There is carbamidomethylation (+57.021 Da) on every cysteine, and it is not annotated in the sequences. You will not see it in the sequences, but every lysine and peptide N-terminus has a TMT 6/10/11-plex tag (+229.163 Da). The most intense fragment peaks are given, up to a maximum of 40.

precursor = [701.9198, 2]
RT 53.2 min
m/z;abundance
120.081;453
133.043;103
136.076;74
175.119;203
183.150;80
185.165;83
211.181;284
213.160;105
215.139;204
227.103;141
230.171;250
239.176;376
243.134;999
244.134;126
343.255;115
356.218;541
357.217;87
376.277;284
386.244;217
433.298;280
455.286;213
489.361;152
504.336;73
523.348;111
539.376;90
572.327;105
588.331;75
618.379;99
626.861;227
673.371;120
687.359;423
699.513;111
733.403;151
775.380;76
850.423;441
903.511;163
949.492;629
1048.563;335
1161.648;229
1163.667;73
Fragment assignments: y1 at 175.119; b3 at 588.331; intact tag at 230.171
Top hit: MVQALTELLR
Probability correct: 60%
Alternatives: something unlisted 40%

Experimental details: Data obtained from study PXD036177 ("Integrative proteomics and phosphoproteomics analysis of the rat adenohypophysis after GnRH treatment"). The material is from Rattus norvegicus. Proteolysis was carried out with trypsin. The measurements used Q Exactive HF as the mass spectrometer and HCD for fragmentation.